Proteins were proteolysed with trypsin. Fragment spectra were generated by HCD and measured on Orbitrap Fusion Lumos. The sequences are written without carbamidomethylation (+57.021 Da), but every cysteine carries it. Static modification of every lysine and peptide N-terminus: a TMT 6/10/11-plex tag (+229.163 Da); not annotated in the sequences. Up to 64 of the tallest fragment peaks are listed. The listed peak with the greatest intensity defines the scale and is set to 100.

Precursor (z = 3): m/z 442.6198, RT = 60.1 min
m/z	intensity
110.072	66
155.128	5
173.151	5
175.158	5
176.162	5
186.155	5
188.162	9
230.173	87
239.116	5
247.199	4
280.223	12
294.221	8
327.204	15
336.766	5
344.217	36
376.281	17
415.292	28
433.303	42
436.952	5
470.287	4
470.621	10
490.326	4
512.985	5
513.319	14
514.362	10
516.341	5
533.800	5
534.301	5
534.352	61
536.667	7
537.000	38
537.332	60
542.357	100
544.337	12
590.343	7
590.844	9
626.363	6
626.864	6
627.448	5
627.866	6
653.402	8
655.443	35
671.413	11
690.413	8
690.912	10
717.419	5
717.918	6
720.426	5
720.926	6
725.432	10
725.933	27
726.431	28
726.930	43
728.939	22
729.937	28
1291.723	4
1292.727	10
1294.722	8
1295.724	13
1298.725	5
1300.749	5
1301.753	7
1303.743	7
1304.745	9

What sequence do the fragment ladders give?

The uncharged mass of the precursor at m/z 442.6198 (3+) is 1324.838 Da.

y ladder as read from the C-terminus, with water plus a proton (19.018) as the base:
y1 376.281: +357.263 = K(+229.16)
y2 433.303: +57.022 = G
y3 534.352: +101.049 = T
y4 671.413: +137.061 = H
Remainder from the last y ion to MH+: 654.43 = residues not identified by this step

b series from the N-terminal end, starting value H+ (1.007):
b1 344.217: +343.210 = N with the terminal +229.16
b3 542.357: +198.140 = perhaps V + V
b4 655.443: +113.086 = L/I

The steps fix N<gap 198.140>LHTGK, where a mass stands for residues that they leave open. Leu and Ile weigh the same, so both are written L.

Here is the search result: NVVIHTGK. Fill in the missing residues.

198.140 = VV (calculated 198.137)
Its calculated mass is 1324.823 Da, and the precursor gives 1324.838.

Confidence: 99%
Assignments: {"376.281": "y1", "433.303": "y2", "534.352": "y3", "671.413": "y4", "344.217": "b1", "542.357": "b3", "655.443": "b4", "516.341": "y3-H2O", "653.402": "y4-H2O", "327.204": "y4-H2O²⁺", "415.292": "a2", "514.362": "a3", "627.448": "a4", "239.116": "int HT", "110.072": "H immonium", "230.173": "whole tag"}